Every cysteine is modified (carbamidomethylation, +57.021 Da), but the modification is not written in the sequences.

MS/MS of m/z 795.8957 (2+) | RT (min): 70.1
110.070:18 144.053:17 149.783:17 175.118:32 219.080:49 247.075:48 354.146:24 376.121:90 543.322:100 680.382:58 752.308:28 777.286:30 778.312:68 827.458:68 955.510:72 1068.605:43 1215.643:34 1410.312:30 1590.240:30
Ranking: {"DMEFIQFHPTGLR": "almost certain, 99%"}
PTMs: none
Elemental formula: C72H107N19O20S
Monoisotopic mass: 1589.7660 Da
Share of listed intensity explained: 72%
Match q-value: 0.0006
Neutral mass: 1589.777 Da
Order not fixed by the main ion series: D1-M2, P9-L12
Annotated peaks: 110.070 -> immonium H | 175.118 -> y1 | 219.080 -> a2 | 247.075 -> b2 | 376.121 -> b3 | 543.322 -> y5 | 680.382 -> y6 | 827.458 -> y7 | 955.510 -> y8 | 1068.605 -> y9 | 1215.643 -> y10

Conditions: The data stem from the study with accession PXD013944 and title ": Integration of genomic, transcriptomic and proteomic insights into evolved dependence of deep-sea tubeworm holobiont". Sample conditions: organism: Paraescarpia echinospica with endosymbiont; material: trophosome; setting: deep-sea cold seep. Digestion of the proteins employed trypsin. Spectrometer: LTQ Orbitrap.